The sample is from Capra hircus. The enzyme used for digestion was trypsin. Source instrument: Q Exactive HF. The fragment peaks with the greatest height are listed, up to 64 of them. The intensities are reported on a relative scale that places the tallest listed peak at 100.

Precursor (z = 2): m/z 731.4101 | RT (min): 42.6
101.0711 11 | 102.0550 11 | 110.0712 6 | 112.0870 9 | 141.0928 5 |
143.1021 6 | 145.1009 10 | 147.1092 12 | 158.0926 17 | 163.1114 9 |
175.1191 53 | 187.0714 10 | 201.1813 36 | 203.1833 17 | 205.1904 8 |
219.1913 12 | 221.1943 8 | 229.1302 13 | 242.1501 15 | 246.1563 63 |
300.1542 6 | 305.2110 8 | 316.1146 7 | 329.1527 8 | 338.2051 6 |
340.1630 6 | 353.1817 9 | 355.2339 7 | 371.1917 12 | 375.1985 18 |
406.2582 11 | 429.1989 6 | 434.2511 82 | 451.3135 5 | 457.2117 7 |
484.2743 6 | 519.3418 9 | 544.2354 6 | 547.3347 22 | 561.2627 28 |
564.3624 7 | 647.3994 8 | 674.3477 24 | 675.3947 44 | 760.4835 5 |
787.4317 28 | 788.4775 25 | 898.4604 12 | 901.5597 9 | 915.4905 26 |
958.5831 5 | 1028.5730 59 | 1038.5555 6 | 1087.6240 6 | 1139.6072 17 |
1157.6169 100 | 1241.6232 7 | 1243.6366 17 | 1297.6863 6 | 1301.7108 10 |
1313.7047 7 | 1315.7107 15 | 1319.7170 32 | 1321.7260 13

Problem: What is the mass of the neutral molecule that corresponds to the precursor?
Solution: Mass (neutral) 1460.806 Da, computed as (m/z − 1.00728) × 2.

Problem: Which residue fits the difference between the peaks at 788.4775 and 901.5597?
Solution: The gap amounts to 113.0822; the matching residue is leucine or isoleucine (L/I) at residue mass 113.0841.

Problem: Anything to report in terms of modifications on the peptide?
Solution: Yes, this peptide carries an iTRAQ 8-plex tag on the N-terminus.

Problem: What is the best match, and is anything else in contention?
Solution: {"[iTRAQ8plex]-ELQLLGEEAR": "99%"}

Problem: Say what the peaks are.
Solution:
- 101.0711: imm(Q)
- 102.0550: imm(E)
- 112.0870: imm(R-NH3)
- 158.0926: y1-NH3
- 175.1191: y1
- 187.0714: int(GE)
- 229.1302: y2-NH3
- 242.1501: int(LQ)
- 246.1563: y2
- 300.1542: int(LGE)
- 305.2110: intact tag
- 316.1146: int(GEE)
- 355.2339: int(LQL)
- 375.1985: y3
- 406.2582: a1
- 429.1989: int(LGEE)
- 434.2511: b1
- 519.3418: a2
- 544.2354: y5-NH3
- 547.3347: b2
- 561.2627: y5
- 647.3994: a3
- 674.3477: y6
- 675.3947: b3
- 760.4835: a4
- 787.4317: y7
- 788.4775: b4
- 898.4604: y8-NH3
- 901.5597: b5
- 915.4905: y8
- 958.5831: b6
- 1028.5730: y9
- 1087.6240: b7

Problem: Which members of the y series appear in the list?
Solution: y1, y2, y3, y5, y6, y7, y8 and y9.

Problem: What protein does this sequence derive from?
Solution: Synemin (SYNM, A0A452EWP1), residues 94 to 103.

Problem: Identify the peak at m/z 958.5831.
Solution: You are looking at b6 at m/z 958.5831, which corresponds to the first 6 residues (ELQLLG), charge 1+.